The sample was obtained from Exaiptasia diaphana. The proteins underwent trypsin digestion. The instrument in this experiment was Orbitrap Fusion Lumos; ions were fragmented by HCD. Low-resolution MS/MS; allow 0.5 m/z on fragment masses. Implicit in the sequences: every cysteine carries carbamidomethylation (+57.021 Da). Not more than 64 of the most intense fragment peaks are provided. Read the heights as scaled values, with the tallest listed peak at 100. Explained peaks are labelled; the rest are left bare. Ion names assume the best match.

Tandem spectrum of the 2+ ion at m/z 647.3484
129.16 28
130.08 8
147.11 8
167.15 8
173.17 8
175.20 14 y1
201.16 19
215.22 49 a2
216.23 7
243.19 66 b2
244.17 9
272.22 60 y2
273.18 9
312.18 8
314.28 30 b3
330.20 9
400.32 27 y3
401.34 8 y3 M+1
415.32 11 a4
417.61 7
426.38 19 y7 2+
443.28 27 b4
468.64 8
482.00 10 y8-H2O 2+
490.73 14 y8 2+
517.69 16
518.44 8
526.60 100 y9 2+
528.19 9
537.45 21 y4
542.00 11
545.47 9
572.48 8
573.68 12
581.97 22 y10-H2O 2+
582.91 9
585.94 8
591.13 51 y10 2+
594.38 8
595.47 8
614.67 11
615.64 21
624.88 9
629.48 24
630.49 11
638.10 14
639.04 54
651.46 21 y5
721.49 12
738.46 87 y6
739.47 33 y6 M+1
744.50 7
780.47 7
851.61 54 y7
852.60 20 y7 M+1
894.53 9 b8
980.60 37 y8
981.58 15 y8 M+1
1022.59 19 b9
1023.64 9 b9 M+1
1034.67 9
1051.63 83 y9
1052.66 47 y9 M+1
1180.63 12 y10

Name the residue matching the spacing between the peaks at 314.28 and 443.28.
The distance between the peaks is 129.00, which fits the residue mass of glutamate (E), 129.04.

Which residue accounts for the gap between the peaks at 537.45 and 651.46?
Between the peaks lies a gap of 114.01, matching asparagine (N), for which the residue mass is 114.04.

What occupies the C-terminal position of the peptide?
Arginine, i.e. R.

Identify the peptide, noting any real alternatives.
#1 LEAEISNHKPR (almost certain)

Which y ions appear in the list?
y1, y2, y3, y4, y5, y6, y7, y8, y9 and y10.